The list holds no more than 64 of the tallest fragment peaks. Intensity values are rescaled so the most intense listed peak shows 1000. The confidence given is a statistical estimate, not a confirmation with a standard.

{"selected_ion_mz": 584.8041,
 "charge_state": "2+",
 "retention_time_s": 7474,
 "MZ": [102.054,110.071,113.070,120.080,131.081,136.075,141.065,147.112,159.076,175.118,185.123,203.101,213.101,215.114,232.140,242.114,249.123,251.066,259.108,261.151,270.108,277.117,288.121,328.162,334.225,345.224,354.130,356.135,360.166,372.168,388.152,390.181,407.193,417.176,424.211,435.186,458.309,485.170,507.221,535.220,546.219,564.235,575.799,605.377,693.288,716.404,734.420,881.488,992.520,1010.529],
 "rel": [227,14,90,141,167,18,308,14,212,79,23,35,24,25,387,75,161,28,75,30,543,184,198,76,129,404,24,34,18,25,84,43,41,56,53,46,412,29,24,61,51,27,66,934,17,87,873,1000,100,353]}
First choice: GTEFEFLLGR, probability 99%
PTMs: none; Calculated mass: 1167.5924 Da; Precursor mass error: +1.0 ppm; Cleavages seen: 8 of 9; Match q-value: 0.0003; From protein: peptidylprolyl isomerase (HPBE_LOCUS21151, A0A3P8FXN5); Position in protein: 58-67; Protein's organism: Heligmosomoides polygyrus; Observed mass: 1167.594 Da
Explained peaks:
102.054  imm(E)
120.080  imm(F)
131.081  a2
141.065  b2-H2O
159.076  b2
175.118  y1
215.114  y2-NH3
232.140  y2
249.123  int(EF-CO)
259.108  int(EF-H2O)
270.108  b3-H2O
277.117  int(EF)
288.121  b3
345.224  y3
407.193  a4
417.176  b4-H2O
435.186  b4
458.309  y4
546.219  b5-H2O
564.235  b5
575.799  precursor-H2O 2+
605.377  y5
693.288  b6-H2O
716.404  y6-H2O
734.420  y6
881.488  y7
992.520  y8-H2O
1010.529  y8

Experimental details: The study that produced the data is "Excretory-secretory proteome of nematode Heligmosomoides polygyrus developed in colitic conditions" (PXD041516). Organism of origin: Heligmosomoides polygyrus bakeri. Recorded for this sample: material: excretory-secretory products; time: L4 stage (6 days post infection). Protein cleavage by trypsin. Which instrument? LTQ Orbitrap Elite.